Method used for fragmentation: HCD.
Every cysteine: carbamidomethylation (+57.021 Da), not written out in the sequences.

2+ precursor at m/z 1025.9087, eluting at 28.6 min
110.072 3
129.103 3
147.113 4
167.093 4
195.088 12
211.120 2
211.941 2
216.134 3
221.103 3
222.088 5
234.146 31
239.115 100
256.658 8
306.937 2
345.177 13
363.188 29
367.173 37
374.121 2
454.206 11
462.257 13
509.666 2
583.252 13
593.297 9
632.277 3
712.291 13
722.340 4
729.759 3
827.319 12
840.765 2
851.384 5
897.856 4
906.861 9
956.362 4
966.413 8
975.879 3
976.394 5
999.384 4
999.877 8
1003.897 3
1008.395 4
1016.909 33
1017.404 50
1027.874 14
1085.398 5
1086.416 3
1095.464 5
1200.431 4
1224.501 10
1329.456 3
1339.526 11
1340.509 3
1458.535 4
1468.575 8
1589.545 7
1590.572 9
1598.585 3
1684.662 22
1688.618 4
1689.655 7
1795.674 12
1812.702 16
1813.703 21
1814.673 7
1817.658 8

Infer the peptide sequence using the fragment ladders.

Precursor m/z 1025.9087, charge 2+, neutral mass 2049.803 Da.

y-ion series, C-terminus onward, starting at 19.018 (water plus a proton):
y1 147.113: +128.095 = K
y2 234.146: +87.033 = S
y3 363.188: +129.042 = E
y4 462.257: +99.069 = V
y5 593.297: +131.040 = M
y6 722.340: +129.043 = E
y7 851.384: +129.044 = E
y8 966.413: +115.029 = D
y9 1095.464: +129.051 = E
y10 1224.501: +129.037 = E
y11 1339.526: +115.025 = D
y12 1468.575: +129.049 = E
y? 1812.702: +344.127 = an unresolved gap
The gap from the last y ion to the whole peptide (MH+) is 238.11, which corresponds to a gap, perhaps H + T

b ladder as read from the N-terminus, with a proton (1.007) as the base:
b2 239.115: +238.108 = a gap, perhaps H + T
b3 367.173: +128.058 = Q
b4 454.206: +87.033 = S
b5 583.252: +129.046 = E
b6 712.291: +129.039 = E
b7 827.319: +115.028 = D
b8 956.362: +129.043 = E
b9 1085.398: +129.036 = E
b10 1200.431: +115.033 = D
b12 1458.535: +258.104 = maybe E + E

Reading, N- to C-terminus: <gap 238.108>QSEEDEEDEEMVESK (unresolved stretches are given as masses).

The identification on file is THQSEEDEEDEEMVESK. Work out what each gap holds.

TH accounts for the 238.108 gap (calc. 238.107).
Peptide mass: 2049.796 Da (calculated).

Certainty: very strong
Labelled peaks: b2 = 239.12; precursor-NH3 2+ = 1017.40; b3 = 367.17; precursor-H2O 2+ = 1016.91; y2 = 234.15; y3 = 363.19; y15 isotope = 1813.70; y15 = 1812.70; b5 = 583.25; y3-H2O = 345.18; b6 = 712.29; y4 = 462.26; b7 = 827.32; y15-NH3 = 1795.67; b4 = 454.21; y11 = 1339.53; y10 = 1224.50; y15 2+ = 906.86; y5 = 593.30; y12 = 1468.58; y8 = 966.41; b15 = 1817.66; b13 = 1589.55; y9 = 1095.46; b9 = 1085.40; y7 = 851.38; b8 = 956.36; y15-H2O 2+ = 897.86; b10 = 1200.43; b14 = 1688.62; y6 = 722.34; b12 = 1458.54; y1 = 147.11; y1-H2O = 129.10; H immonium = 110.07; y2-H2O = 216.13; b12 2+ = 729.76; b2-H2O = 221.10; a2 = 211.12; internal-EED = 374.12